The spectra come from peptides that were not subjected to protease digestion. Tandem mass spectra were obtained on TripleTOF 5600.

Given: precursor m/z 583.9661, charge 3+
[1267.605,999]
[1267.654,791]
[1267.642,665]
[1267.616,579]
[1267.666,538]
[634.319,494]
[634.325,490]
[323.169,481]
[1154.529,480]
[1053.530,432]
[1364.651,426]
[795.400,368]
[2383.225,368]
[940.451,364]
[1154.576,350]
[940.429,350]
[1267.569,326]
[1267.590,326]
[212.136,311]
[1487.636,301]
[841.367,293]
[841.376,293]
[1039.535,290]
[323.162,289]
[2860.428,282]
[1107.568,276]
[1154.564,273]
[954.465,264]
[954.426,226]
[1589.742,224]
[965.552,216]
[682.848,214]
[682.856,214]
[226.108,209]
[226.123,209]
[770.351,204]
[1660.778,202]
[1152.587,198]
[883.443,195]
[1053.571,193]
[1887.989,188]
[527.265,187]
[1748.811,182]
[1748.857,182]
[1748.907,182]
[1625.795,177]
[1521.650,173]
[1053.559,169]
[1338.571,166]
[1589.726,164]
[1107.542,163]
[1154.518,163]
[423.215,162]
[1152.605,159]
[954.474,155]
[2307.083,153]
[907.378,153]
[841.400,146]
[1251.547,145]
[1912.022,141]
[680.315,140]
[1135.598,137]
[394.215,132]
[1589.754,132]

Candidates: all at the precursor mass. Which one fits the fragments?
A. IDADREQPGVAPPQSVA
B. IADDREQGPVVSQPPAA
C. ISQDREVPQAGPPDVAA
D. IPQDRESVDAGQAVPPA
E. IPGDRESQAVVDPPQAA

E. A count of matched b and y ions gives 2 for A, 5 for B, 5 for C, 2 for D and 13 for E.

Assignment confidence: confident, 99%
What each peak is: 770.351 -> y15++ | 883.443 -> b8 | 954.465 -> b9 | 1053.530 -> b10 | 527.265 -> b10++ | 1152.605 -> b11 | 1267.616 -> b12 | 634.319 -> b12++ | 1364.651 -> b13 | 682.848 -> b13++ | 1589.754 -> b15 | 795.400 -> b15++ | 1660.778 -> b16 | 680.315 -> y7-NH3 | 1135.598 -> b11-NH3 | 323.169 -> int PPQ